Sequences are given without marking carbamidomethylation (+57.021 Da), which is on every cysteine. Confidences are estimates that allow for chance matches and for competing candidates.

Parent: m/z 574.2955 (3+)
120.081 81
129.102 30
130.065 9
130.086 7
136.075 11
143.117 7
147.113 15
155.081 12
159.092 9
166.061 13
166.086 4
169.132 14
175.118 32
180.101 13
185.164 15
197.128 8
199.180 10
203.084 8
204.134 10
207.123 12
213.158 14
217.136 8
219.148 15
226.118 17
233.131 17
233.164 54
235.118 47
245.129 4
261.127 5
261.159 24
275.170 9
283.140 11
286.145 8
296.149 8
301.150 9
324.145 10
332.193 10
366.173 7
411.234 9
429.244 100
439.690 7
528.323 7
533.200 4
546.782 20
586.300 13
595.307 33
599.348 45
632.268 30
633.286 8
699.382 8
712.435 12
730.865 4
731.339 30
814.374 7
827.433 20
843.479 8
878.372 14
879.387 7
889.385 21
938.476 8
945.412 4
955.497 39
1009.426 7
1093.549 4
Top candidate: IFVGDPHQQIYTFR, secure, 99%
Modified residues: none
Mass error: -5.0 ppm
Backbone bonds with an ion: 8 of 13
Source protein: F-box DNA helicase 1 (Fbh1, Q8K2I9)
Protein positions: 667-680
Protein's organism: Mus musculus
Measured neutral mass: 1719.865 Da
Ion assignments: 120.081 imm F, 233.164 a2+, 955.497 y7+, 595.307 y9++, 175.118 y1+, 261.159 b2+, 546.782 y8++, 827.433 y6+, 586.300 y4+, 136.075 imm Y, 699.382 y5+, 938.476 y7-NH3+, 730.865 y12++

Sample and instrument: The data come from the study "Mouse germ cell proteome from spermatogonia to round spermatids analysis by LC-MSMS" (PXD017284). Biological source: Mus musculus. Sample details: material: male germ cells; fraction: fraction 4. Digestion protease: trypsin. Instrument: Q Exactive HF; fragmentation: HCD.